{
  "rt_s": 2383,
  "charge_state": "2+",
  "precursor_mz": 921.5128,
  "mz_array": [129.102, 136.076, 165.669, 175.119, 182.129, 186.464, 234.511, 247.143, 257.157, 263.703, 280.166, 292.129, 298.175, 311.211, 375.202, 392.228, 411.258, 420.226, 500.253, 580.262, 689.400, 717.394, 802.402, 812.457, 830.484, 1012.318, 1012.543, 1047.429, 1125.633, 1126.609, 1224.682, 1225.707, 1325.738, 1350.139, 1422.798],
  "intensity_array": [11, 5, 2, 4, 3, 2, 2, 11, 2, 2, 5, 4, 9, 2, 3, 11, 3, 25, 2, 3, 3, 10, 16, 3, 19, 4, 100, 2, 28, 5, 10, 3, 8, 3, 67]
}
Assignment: KAGYPTVIPIPGATTAER
Assignment confidence: very high
Precursor error: +3.4 ppm; Matched intensity: 86%; Measured neutral mass: 1841.011 Da
Fragment assignments:
- y1, 175.119
- y3, 375.202
- y8, 802.402
- y10, 1012.543
- y11, 1125.633
- y12, 1224.682
- y13, 1325.738
- y14, 1422.798
- b3, 257.157
- b4, 420.226
- b7, 717.394
- b8, 830.484
- b2-H2O, 182.129
- b5-NH3, 500.253
- b8-H2O, 812.457
- a4, 392.228
- a7, 689.400
- internal PTV-H2O, 280.166
- internal AGY, 292.129
- internal PTV, 298.175
- internal PTVI, 411.258
- imm Y, 136.076

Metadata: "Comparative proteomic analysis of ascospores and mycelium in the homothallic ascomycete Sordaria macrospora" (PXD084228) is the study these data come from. Sample source (organism): Sordaria macrospora. Cleavage enzyme: trypsin. Run on Q Exactive HF, fragmented with HCD.